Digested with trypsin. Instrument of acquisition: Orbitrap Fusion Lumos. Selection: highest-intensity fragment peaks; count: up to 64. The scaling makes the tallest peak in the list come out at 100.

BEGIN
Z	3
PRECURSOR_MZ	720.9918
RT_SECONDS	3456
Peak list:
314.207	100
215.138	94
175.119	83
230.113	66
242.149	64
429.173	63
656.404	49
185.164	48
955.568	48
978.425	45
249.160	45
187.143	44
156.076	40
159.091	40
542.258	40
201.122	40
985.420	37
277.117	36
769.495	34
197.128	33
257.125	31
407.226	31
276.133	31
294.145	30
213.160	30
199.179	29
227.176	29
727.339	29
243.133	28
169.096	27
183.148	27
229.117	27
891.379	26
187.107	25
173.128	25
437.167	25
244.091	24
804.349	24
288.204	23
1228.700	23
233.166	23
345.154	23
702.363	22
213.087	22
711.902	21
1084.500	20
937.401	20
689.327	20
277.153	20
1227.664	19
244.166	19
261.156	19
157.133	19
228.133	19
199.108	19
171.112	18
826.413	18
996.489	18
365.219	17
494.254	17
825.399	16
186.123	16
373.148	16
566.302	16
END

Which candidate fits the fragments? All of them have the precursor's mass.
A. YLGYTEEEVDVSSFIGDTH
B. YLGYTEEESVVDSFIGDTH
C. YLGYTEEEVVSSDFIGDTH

C, i.e. YLGYTEEEVVSSDFIGDTH. Matched b and y ions by option: 9 for A, 9 for B and 12 for C.

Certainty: 99%
Fragment annotation:
m/z 156.08: y1
m/z 249.16: a2
m/z 257.13: y2
m/z 277.15: b2
m/z 429.17: y4
m/z 437.17: int. SSDF
m/z 542.26: y5
m/z 689.33: y6
m/z 727.34: b6
m/z 804.35: y7
m/z 891.38: y8
m/z 978.43: y9
m/z 985.42: b8
m/z 1084.50: b9